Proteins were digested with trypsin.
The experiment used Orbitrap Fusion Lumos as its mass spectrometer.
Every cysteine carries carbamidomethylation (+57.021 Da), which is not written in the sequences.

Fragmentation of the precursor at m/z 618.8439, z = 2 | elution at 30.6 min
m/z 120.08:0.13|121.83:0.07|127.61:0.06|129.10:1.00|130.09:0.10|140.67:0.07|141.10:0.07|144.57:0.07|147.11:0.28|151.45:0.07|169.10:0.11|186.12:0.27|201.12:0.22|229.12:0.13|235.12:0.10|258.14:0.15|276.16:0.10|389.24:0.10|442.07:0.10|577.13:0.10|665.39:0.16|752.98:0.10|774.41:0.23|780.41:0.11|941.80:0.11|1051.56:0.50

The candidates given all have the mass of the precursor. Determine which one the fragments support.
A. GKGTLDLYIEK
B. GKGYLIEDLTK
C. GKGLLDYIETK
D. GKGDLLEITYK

The answer is A, GKGTLDLYIEK. Matched b and y ion counts: 7 for A, 3 for B, 3 for C and 3 for D.

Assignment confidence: confident
Interpreted peaks:
* 129.10 = y1-H2O
* 130.09 = y1-NH3
* 147.11 = y1
* 169.10 = b2-NH3
* 186.12 = b2
* 201.12 = int(LD-CO)
* 229.12 = int(LD)
* 258.14 = y2-H2O
* 276.16 = y2
* 389.24 = y3
* 665.39 = y5
* 780.41 = y6
* 1051.56 = y9